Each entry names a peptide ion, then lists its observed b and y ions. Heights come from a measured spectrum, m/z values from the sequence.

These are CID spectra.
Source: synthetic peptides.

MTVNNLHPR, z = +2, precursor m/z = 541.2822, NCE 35
m/z 175.119 | relInt 82 | assignment y1; m/z 233.095 | relInt 70 | assignment b2; m/z 272.172 | relInt 999 | assignment y2; m/z 318.682 | relInt 7 | assignment y5^2; m/z 332.164 | relInt 16 | assignment b3; m/z 375.704 | relInt 85 | assignment y6^2; m/z 405.700 | relInt 3 | assignment b7^2; m/z 409.231 | relInt 622 | assignment y3; m/z 425.238 | relInt 483 | assignment y7^2; m/z 446.207 | relInt 32 | assignment b4
m/z 454.226 | relInt 11 | assignment b8^2; m/z 475.762 | relInt 219 | assignment y8^2; m/z 522.315 | relInt 201 | assignment y4; m/z 560.250 | relInt 40 | assignment b5; m/z 636.358 | relInt 208 | assignment y5; m/z 673.334 | relInt 98 | assignment b6; m/z 750.401 | relInt 439 | assignment y6; m/z 810.393 | relInt 817 | assignment b7; m/z 849.469 | relInt 275 | assignment y7; m/z 907.445 | relInt 33 | assignment b8
m/z 950.517 | relInt 70 | assignment y8

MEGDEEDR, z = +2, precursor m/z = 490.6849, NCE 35
m/z 175.119 | relInt 73 | assignment y1; m/z 261.090 | relInt 285 | assignment b2; m/z 290.146 | relInt 62 | assignment y2; m/z 318.112 | relInt 51 | assignment b3; m/z 332.133 | relInt 20 | assignment y5^2; m/z 419.188 | relInt 103 | assignment y3; m/z 425.165 | relInt 35 | assignment y7^2; m/z 433.139 | relInt 93 | assignment b4; m/z 548.231 | relInt 95 | assignment y4; m/z 562.181 | relInt 33 | assignment b5
m/z 663.258 | relInt 56 | assignment y5; m/z 691.224 | relInt 14 | assignment b6; m/z 720.279 | relInt 999 | assignment y6; m/z 806.251 | relInt 37 | assignment b7; m/z 849.322 | relInt 203 | assignment y7

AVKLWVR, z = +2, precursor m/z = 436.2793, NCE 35
m/z 171.113 | relInt 39 | assignment b2; m/z 175.119 | relInt 47 | assignment y1; m/z 274.187 | relInt 40 | assignment y2; m/z 287.179 | relInt 1 | assignment y4^2; m/z 299.208 | relInt 34 | assignment b3; m/z 351.227 | relInt 999 | assignment y5^2; m/z 400.761 | relInt 102 | assignment y6^2; m/z 412.292 | relInt 175 | assignment b4; m/z 460.267 | relInt 415 | assignment y3; m/z 573.351 | relInt 687 | assignment y4
m/z 598.371 | relInt 23 | assignment b5; m/z 697.440 | relInt 40 | assignment b6; m/z 701.446 | relInt 351 | assignment y5; m/z 800.514 | relInt 3 | assignment y6

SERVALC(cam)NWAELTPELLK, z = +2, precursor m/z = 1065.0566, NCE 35
m/z 373.183 | relInt 98 | assignment b3; m/z 373.281 | relInt 98 | assignment y3; m/z 472.251 | relInt 22 | assignment b4; m/z 502.324 | relInt 26 | assignment y4; m/z 507.298 | relInt 7 | assignment y9^2; m/z 543.289 | relInt 50 | assignment b5; m/z 558.766 | relInt 13 | assignment b9^2; m/z 594.285 | relInt 16 | assignment b10^2; m/z 599.376 | relInt 513 | assignment y5; m/z 600.337 | relInt 132 | assignment y10^2
m/z 656.373 | relInt 91 | assignment b6; m/z 657.359 | relInt 40 | assignment y11^2; m/z 658.806 | relInt 32 | assignment b11^2; m/z 700.424 | relInt 188 | assignment y6; m/z 715.348 | relInt 34 | assignment b12^2; m/z 737.374 | relInt 3 | assignment y12^2; m/z 765.872 | relInt 66 | assignment b13^2; m/z 813.508 | relInt 178 | assignment y7; m/z 814.398 | relInt 47 | assignment b14^2; m/z 816.403 | relInt 53 | assignment b7
m/z 829.435 | relInt 18 | assignment y14^2; m/z 878.920 | relInt 47 | assignment b15^2; m/z 878.969 | relInt 47 | assignment y15^2; m/z 930.446 | relInt 435 | assignment b8; m/z 935.462 | relInt 67 | assignment b16^2; m/z 942.551 | relInt 125 | assignment y8; m/z 957.019 | relInt 242 | assignment y16^2; m/z 1013.588 | relInt 104 | assignment y9; m/z 1021.541 | relInt 36 | assignment y17^2; m/z 1116.526 | relInt 119 | assignment b9
m/z 1187.563 | relInt 205 | assignment b10; m/z 1199.667 | relInt 65 | assignment y10; m/z 1313.710 | relInt 46 | assignment y11; m/z 1316.605 | relInt 442 | assignment b11; m/z 1429.689 | relInt 399 | assignment b12; m/z 1473.741 | relInt 68 | assignment y12; m/z 1530.737 | relInt 999 | assignment b13; m/z 1586.825 | relInt 31 | assignment y13; m/z 1657.862 | relInt 46 | assignment y14; m/z 1756.832 | relInt 164 | assignment b15
m/z 1756.930 | relInt 164 | assignment y15; m/z 1869.916 | relInt 92 | assignment b16; m/z 1983.000 | relInt 75 | assignment b17

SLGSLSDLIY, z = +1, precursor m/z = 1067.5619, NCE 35
m/z 345.177 | relInt 7 | assignment b4; m/z 458.261 | relInt 20 | assignment b5; m/z 523.276 | relInt 1 | assignment y4; m/z 545.293 | relInt 18 | assignment b6; m/z 610.308 | relInt 11 | assignment y5; m/z 660.320 | relInt 92 | assignment b7; m/z 723.392 | relInt 11 | assignment y6; m/z 773.404 | relInt 376 | assignment b8; m/z 810.424 | relInt 5 | assignment y7; m/z 867.446 | relInt 45 | assignment y8
m/z 886.488 | relInt 999 | assignment b9; m/z 980.530 | relInt 2 | assignment y9

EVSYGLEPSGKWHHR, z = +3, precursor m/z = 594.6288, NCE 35
m/z 175.119 | relInt 5 | assignment y1; m/z 225.122 | relInt 2 | assignment y3^2; m/z 229.118 | relInt 29 | assignment b2; m/z 312.178 | relInt 10 | assignment y2; m/z 316.150 | relInt 6 | assignment b3; m/z 318.162 | relInt 6 | assignment y4^2; m/z 382.209 | relInt 4 | assignment y5^2; m/z 410.720 | relInt 5 | assignment y6^2; m/z 449.237 | relInt 11 | assignment y3; m/z 454.236 | relInt 14 | assignment y7^2
m/z 479.214 | relInt 10 | assignment b4; m/z 502.762 | relInt 217 | assignment y8^2; m/z 536.235 | relInt 19 | assignment b5; m/z 567.284 | relInt 221 | assignment y9^2; m/z 574.285 | relInt 76 | assignment b11^2; m/z 623.826 | relInt 153 | assignment y10^2; m/z 635.316 | relInt 16 | assignment y4; m/z 649.319 | relInt 13 | assignment b6; m/z 652.336 | relInt 999 | assignment y11^2; m/z 667.325 | relInt 6 | assignment b12^2
m/z 733.868 | relInt 168 | assignment y12^2; m/z 735.854 | relInt 11 | assignment b13^2; m/z 763.411 | relInt 8 | assignment y5; m/z 777.384 | relInt 656 | assignment y13^2; m/z 778.362 | relInt 154 | assignment b7; m/z 804.384 | relInt 18 | assignment b14^2; m/z 820.432 | relInt 4 | assignment y6; m/z 826.918 | relInt 21 | assignment y14^2; m/z 875.415 | relInt 3 | assignment b8; m/z 907.465 | relInt 1 | assignment y7
m/z 962.447 | relInt 4 | assignment b9; m/z 1004.517 | relInt 4 | assignment y8; m/z 1019.468 | relInt 1 | assignment b10; m/z 1133.560 | relInt 1 | assignment y9; m/z 1147.563 | relInt 2 | assignment b11; m/z 1246.644 | relInt 1 | assignment y10; m/z 1470.701 | relInt 1 | assignment b13

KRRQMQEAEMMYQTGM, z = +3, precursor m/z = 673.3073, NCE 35
m/z 207.080 | relInt 29 | assignment y2; m/z 221.156 | relInt 2 | assignment b3^2; m/z 285.185 | relInt 6 | assignment b4^2; m/z 285.203 | relInt 6 | assignment b2; m/z 308.127 | relInt 71 | assignment y3; m/z 414.735 | relInt 3 | assignment b6^2; m/z 436.186 | relInt 22 | assignment y4; m/z 441.304 | relInt 6 | assignment b3; m/z 479.256 | relInt 21 | assignment b7^2; m/z 514.775 | relInt 16 | assignment b8^2
m/z 569.363 | relInt 20 | assignment b4; m/z 579.296 | relInt 67 | assignment b9^2; m/z 599.249 | relInt 132 | assignment y5; m/z 644.816 | relInt 34 | assignment b10^2; m/z 700.404 | relInt 6 | assignment b5; m/z 710.336 | relInt 239 | assignment b11^2; m/z 730.290 | relInt 15 | assignment y6; m/z 791.868 | relInt 375 | assignment b12^2; m/z 828.462 | relInt 13 | assignment b6; m/z 855.897 | relInt 999 | assignment b13^2
m/z 861.330 | relInt 20 | assignment y7; m/z 867.359 | relInt 8 | assignment y14^2; m/z 906.421 | relInt 173 | assignment b14^2; m/z 934.932 | relInt 301 | assignment b15^2; m/z 945.410 | relInt 57 | assignment y15^2; m/z 957.505 | relInt 44 | assignment b7; m/z 990.373 | relInt 3 | assignment y8; m/z 1028.542 | relInt 3 | assignment b8; m/z 1061.410 | relInt 4 | assignment y9; m/z 1157.584 | relInt 1 | assignment b9
m/z 1190.453 | relInt 2 | assignment y10

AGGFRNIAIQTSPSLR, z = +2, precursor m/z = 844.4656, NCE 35
m/z 288.203 | relInt 35 | assignment y2; m/z 333.156 | relInt 26 | assignment b4; m/z 375.235 | relInt 20 | assignment y3; m/z 394.214 | relInt 19 | assignment b8^2; m/z 451.259 | relInt 13 | assignment y8^2; m/z 472.288 | relInt 306 | assignment y4; m/z 489.257 | relInt 203 | assignment b5; m/z 543.319 | relInt 41 | assignment y10^2; m/z 559.320 | relInt 228 | assignment y5; m/z 565.309 | relInt 23 | assignment b11^2
m/z 600.341 | relInt 35 | assignment y11^2; m/z 603.300 | relInt 138 | assignment b6; m/z 657.352 | relInt 28 | assignment b13^2; m/z 660.367 | relInt 298 | assignment y6; m/z 678.391 | relInt 56 | assignment y12^2; m/z 700.868 | relInt 32 | assignment b14^2; m/z 716.384 | relInt 132 | assignment b7; m/z 751.926 | relInt 74 | assignment y13^2; m/z 757.410 | relInt 24 | assignment b15^2; m/z 780.436 | relInt 176 | assignment y14^2
m/z 787.421 | relInt 314 | assignment b8; m/z 788.426 | relInt 612 | assignment y7; m/z 808.947 | relInt 59 | assignment y15^2; m/z 900.505 | relInt 453 | assignment b9; m/z 901.510 | relInt 573 | assignment y8; m/z 972.547 | relInt 999 | assignment y9; m/z 1028.564 | relInt 326 | assignment b10; m/z 1085.631 | relInt 480 | assignment y10; m/z 1129.611 | relInt 174 | assignment b11; m/z 1199.674 | relInt 756 | assignment y11
m/z 1216.643 | relInt 534 | assignment b12; m/z 1313.696 | relInt 9 | assignment b13; m/z 1355.775 | relInt 4 | assignment y12; m/z 1400.728 | relInt 94 | assignment b14; m/z 1502.844 | relInt 1 | assignment y13; m/z 1513.812 | relInt 344 | assignment b15; m/z 1559.865 | relInt 9 | assignment y14

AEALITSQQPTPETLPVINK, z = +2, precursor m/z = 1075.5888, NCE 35
m/z 374.240 | relInt 45 | assignment y3; m/z 385.208 | relInt 25 | assignment b4; m/z 473.308 | relInt 8 | assignment y4; m/z 498.292 | relInt 52 | assignment b5; m/z 556.322 | relInt 9 | assignment y10^2; m/z 570.361 | relInt 482 | assignment y5; m/z 599.340 | relInt 44 | assignment b6; m/z 604.848 | relInt 1 | assignment y11^2; m/z 683.445 | relInt 78 | assignment y6; m/z 686.372 | relInt 28 | assignment b7
m/z 776.422 | relInt 4 | assignment y14^2; m/z 784.493 | relInt 70 | assignment y7; m/z 814.430 | relInt 96 | assignment b8; m/z 826.946 | relInt 13 | assignment y15^2; m/z 883.488 | relInt 14 | assignment y16^2; m/z 913.535 | relInt 10 | assignment y8; m/z 940.030 | relInt 9 | assignment y17^2; m/z 942.489 | relInt 394 | assignment b9; m/z 1010.588 | relInt 288 | assignment y9; m/z 1039.542 | relInt 17 | assignment b10
m/z 1111.636 | relInt 35 | assignment y10; m/z 1140.589 | relInt 88 | assignment b11; m/z 1208.688 | relInt 999 | assignment y11; m/z 1237.642 | relInt 3 | assignment b12; m/z 1336.747 | relInt 107 | assignment y12; m/z 1366.685 | relInt 40 | assignment b13; m/z 1464.806 | relInt 39 | assignment y13; m/z 1467.733 | relInt 39 | assignment b14; m/z 1551.838 | relInt 81 | assignment y14; m/z 1580.817 | relInt 270 | assignment b15
m/z 1652.885 | relInt 112 | assignment y15; m/z 1677.869 | relInt 2 | assignment b16; m/z 1765.969 | relInt 10 | assignment y16; m/z 1776.938 | relInt 42 | assignment b17; m/z 1879.053 | relInt 1 | assignment y17; m/z 1890.022 | relInt 49 | assignment b18